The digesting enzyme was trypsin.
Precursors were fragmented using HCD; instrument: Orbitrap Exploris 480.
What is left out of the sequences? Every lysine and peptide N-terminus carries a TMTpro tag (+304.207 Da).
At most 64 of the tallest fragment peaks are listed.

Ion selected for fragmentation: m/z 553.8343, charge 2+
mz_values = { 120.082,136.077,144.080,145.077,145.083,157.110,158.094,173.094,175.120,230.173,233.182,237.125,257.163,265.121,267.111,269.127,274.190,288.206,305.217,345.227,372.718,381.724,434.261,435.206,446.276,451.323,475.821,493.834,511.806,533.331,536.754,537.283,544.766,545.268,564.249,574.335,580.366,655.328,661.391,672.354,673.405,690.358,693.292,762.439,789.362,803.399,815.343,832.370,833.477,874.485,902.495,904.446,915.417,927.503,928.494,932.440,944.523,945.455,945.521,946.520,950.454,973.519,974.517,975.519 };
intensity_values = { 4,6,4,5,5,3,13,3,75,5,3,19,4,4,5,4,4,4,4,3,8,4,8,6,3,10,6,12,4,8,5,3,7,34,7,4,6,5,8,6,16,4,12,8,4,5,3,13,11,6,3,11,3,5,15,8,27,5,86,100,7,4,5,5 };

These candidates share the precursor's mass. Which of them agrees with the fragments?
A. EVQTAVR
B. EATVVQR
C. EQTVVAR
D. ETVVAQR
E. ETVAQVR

EVQTAVR, option A.

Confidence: secure, 99%
Peak identities: y1 175.120 | y2 274.190 | y3 345.227 | y4 446.276 | y5 574.335 | y6 673.405 | b1 434.261 | b2 533.331 | b3 661.391 | b4 762.439 | b5 833.477 | y1-H2O 157.110 | y1-NH3 158.094 | y2-NH3 257.163 | intact tag 305.217